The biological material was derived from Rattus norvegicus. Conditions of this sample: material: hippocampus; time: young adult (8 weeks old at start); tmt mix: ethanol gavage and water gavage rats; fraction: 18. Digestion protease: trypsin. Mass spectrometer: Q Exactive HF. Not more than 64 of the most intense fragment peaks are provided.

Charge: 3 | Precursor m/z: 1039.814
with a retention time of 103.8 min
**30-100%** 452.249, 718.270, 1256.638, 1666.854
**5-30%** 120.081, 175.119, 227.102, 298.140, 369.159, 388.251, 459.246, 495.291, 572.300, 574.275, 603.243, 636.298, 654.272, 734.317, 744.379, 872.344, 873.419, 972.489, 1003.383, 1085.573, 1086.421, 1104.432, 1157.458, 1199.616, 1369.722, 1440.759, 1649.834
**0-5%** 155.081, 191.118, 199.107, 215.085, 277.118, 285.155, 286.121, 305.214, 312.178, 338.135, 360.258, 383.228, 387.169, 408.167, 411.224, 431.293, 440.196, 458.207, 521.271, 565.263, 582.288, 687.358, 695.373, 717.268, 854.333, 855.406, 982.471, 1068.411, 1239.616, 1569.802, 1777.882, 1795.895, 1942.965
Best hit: [TMTpro]-M[Oxidation]C[Trioxidation]DPGMTAFEPEALGNLVEGLDFHR (prob. 90%)
Modifications: a TMTpro tag on the N-terminus, oxidation on M1 and trioxidation on C2; Molecular formula: C127[13C]7H206N32[15N]2O45S3; Calculated mass: 3116.4214 Da; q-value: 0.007; Protein: Calcium/calmodulin-dependent protein kinase type II subunit alpha (Camk2a, P11275); Protein positions: 372-396; Taxon: Rattus norvegicus; Order not shown by the fragments: P4-G5
Fragment assignments:
120.081: immonium F
155.081: int. PG
175.119: y1
199.107: int. EP-CO
227.102: int. EP
277.118: int. FE
285.155: int. LGN
286.121: int. PGM
298.140: int. PEA
305.214: tag ion
312.178: y2
387.169: int. PGMT
411.224: int. PEAL
452.249: b1
458.207: int. PGMTA
459.246: y3
574.275: y4
582.288: int. PEALGN
603.243: b2
654.272: b3-CH4SO
687.358: y5
718.270: b3
744.379: y6
854.333: b5-H2O
855.406: y7-H2O
872.344: b5
873.419: y7
972.489: y8
1003.383: b6
1085.573: y9
1086.421: b7-H2O
1104.432: b7
1157.458: b8-H2O
1199.616: y10
1239.616: y11-NH3
1256.638: y11
1369.722: y12
1440.759: y13
1569.802: y14
1649.834: y15-NH3
1666.854: y15
1777.882: y16-H2O
1795.895: y16
1942.965: y17